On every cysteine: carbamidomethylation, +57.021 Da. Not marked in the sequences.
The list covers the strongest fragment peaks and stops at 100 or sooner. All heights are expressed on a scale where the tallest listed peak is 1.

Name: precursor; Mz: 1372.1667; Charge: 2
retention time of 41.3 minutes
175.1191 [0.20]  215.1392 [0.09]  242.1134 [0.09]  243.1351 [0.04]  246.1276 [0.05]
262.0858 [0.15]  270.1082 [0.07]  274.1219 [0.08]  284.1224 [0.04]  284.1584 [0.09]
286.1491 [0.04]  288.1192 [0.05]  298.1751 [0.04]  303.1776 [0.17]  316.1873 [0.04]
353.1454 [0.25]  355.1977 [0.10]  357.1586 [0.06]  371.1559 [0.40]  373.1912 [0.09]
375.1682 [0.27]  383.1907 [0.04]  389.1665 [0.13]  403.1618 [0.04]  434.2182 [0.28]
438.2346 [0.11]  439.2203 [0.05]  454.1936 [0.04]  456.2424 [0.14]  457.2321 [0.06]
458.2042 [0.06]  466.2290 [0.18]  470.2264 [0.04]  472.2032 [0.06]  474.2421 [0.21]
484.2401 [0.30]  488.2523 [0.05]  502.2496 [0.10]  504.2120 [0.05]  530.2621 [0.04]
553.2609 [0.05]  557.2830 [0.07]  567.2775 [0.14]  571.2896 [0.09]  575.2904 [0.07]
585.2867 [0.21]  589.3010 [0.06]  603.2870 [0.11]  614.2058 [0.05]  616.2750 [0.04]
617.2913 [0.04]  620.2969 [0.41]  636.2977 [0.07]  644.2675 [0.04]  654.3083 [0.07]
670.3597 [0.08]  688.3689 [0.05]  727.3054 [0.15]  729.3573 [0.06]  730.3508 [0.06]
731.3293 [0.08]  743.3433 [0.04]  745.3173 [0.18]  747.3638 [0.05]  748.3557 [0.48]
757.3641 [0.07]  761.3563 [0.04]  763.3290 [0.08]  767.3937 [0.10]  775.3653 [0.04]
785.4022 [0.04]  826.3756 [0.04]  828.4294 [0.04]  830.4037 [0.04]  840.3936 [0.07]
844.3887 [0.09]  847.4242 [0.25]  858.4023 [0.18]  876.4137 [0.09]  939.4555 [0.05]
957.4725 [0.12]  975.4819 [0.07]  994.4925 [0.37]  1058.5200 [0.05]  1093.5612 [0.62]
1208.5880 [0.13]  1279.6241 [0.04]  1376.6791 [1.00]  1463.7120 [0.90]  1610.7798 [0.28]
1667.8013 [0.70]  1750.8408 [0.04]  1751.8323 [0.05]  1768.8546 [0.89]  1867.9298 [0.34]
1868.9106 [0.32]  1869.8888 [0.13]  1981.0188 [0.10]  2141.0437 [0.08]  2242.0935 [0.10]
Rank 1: ESATITCLVTGFSPADVFVQWMQR (0.99)
Elemental formula: C122H187N31O37S2
Theoretical neutral mass: 2742.3146 Da
Share of listed intensity explained: 73%
Bonds covered: 21 of 23
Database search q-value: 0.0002
Neutral mass: 2742.319 Da
Marked peaks: y1 at 175.1191; internal TI at 215.1392; internal CL-28 at 246.1276; internal TC at 262.0858; b3-18 at 270.1082; internal CL at 274.1219; internal PAD at 284.1224; y2-17 at 286.1491; b3 at 288.1192; internal TIT-18 at 298.1751; y2 at 303.1776; internal TIT at 316.1873; internal ITC-18 at 357.1586; b4-18 at 371.1559; internal CLV at 373.1912; internal ITC at 375.1682; internal PADV at 383.1907; b4 at 389.1665; y3 at 434.2182; internal TCLV at 474.2421; b5-18 at 484.2401; internal ITCL at 488.2523; b5 at 502.2496; internal PADVF at 530.2621; b6-18 at 585.2867; y4 at 620.2969; y5-17 at 731.3293; b7-18 at 745.3173; y5 at 748.3557; b7 at 763.3290; y6-17 at 830.4037; y6 at 847.4242; b8-18 at 858.4023; b8 at 876.4137; b9-18 at 957.4725; b9 at 975.4819; y7 at 994.4925; b10-18 at 1058.5200; y8 at 1093.5612; y9 at 1208.5880; y10 at 1279.6241; y11 at 1376.6791; y12 at 1463.7120; y13 at 1610.7798; y14 at 1667.8013; y15-18 at 1750.8408; y15-17 at 1751.8323; y15 at 1768.8546; y16 at 1867.9298; y18 at 2141.0437; y19 at 2242.0935

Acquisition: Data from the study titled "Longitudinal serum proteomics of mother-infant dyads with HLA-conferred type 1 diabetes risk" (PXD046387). The sample derives from Homo sapiens. The sample: material: serum; clinical group: HLA-conferred type 1 diabetes risk; time: time of delivery. The digestion used trypsin. The instrument was Q Exactive HF, and the fragmentation method was HCD.